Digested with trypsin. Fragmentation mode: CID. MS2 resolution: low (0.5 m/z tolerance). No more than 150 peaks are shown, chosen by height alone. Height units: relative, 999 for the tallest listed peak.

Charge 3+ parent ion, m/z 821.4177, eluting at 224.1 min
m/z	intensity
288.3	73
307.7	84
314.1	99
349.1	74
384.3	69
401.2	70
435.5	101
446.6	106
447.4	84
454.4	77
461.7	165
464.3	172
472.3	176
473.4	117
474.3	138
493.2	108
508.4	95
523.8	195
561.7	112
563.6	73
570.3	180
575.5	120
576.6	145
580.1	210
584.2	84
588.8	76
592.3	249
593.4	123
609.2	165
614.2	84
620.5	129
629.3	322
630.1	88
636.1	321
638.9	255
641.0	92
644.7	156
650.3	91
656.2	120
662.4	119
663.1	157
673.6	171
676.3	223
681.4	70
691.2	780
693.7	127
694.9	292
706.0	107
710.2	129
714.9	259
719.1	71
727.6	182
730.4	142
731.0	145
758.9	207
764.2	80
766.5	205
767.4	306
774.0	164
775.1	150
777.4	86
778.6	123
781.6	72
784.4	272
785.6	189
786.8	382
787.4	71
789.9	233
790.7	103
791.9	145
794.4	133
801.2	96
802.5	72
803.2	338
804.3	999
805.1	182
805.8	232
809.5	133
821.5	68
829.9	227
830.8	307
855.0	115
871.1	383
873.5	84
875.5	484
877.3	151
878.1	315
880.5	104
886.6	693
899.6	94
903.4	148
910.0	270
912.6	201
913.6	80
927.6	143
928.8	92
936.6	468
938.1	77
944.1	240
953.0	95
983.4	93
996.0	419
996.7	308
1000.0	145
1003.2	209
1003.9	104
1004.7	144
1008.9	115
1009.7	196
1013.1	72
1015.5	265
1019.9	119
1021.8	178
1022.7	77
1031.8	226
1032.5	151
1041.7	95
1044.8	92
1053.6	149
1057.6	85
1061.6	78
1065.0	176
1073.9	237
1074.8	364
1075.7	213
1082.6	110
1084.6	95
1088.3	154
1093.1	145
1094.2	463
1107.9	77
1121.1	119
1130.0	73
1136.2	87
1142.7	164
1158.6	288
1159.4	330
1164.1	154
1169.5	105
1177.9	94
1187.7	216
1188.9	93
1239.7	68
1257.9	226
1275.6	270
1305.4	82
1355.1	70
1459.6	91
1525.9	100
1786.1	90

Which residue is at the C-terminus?
Lysine, i.e. K.

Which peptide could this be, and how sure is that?
TADIAGDGTTTATVLAQAIVQEGMK
Probability correct: 0.99

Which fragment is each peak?
288.3 [b3], 401.2 [b4], 454.4 [b5-18], 464.3 [y4], 472.3 [b5], 588.8 [b13^2], 592.3 [y5], 593.4 [y5 13C], 629.3 [b14-18^2], 691.2 [y6], 784.4 [b9-18], 787.4 [y7-17], 794.4 [b17^2], 802.5 [b9], 804.3 [y7], 805.1 [y7 13C], 829.9 [b18^2], 830.8 [y16^2], 875.5 [y8], 886.6 [b19^2], 903.4 [b10], 910.0 [y18^2], 996.0 [y20^2], 1000.0 [b21^2], 1031.8 [y21^2], 1074.8 [y10], 1075.7 [y10 13C], 1088.3 [y22^2], 1093.1 [b23^2], 1158.6 [b24^2 or b13-18], 1187.7 [y11], 1275.6 [b14], 1459.6 [b16]

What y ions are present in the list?
y4, y5, y6, y7, y8, y10, y11, y16, y18, y20, y21 and y22.